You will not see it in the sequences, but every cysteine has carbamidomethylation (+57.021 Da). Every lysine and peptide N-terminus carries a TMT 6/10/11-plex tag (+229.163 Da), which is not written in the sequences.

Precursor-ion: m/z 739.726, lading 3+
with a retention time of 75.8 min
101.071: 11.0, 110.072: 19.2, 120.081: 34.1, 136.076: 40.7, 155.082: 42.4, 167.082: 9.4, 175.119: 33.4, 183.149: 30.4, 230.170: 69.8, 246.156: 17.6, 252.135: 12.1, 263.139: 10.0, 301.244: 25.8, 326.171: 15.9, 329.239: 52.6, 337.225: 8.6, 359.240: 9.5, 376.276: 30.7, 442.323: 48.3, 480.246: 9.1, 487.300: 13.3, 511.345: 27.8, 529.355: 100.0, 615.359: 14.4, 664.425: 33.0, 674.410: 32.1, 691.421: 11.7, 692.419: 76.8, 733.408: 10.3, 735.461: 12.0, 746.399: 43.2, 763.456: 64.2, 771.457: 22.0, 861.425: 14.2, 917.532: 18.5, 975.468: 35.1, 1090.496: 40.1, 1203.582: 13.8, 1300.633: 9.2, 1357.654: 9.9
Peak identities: 175.119 [y1]; 246.156 [y2]; 359.240 [y3]; 487.300 [y4]; 615.359 [y5]; 746.399 [y6]; 861.425 [y7]; 975.468 [y8]; 1090.496 [y9]; 1203.582 [y10]; 1300.633 [y11]; 1357.654 [y12]; 329.239 [b1]; 442.323 [b2]; 529.355 [b3]; 692.419 [b4]; 763.456 [b5]; 917.532 [b7]; 511.345 [b3-18]; 674.410 [b4-18]; 301.244 [a1]; 664.425 [a4]; 735.461 [a5]; 155.082 [internal-PG]; 252.135 [internal-PGP]; 326.171 [internal-PLD]; 480.246 [internal-PGPLD]; 101.071 [immonium Q]; 136.076 [immonium Y]; 230.170 [tag ion]
Call: VLSYAPGPLDNDMQQLAR
Certainty: firm, 99%
Lower-ranked matches: none found
Modified residues: only the fixed ones
Formula: C94[13C]4H158N25[15N]O30S
Monoisotopic mass: 2216.1462 Da
Explained intensity: 84%
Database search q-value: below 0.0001
Protein: Sepiapterin reductase (Spr, Q64105)
Protein positions: 194-211
Neutral mass: 2216.156 Da

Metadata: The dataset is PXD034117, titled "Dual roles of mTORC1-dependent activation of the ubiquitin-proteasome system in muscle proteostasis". Organism(s): Mus musculus. The proteins were cleaved with trypsin. The data come from Q Exactive HF.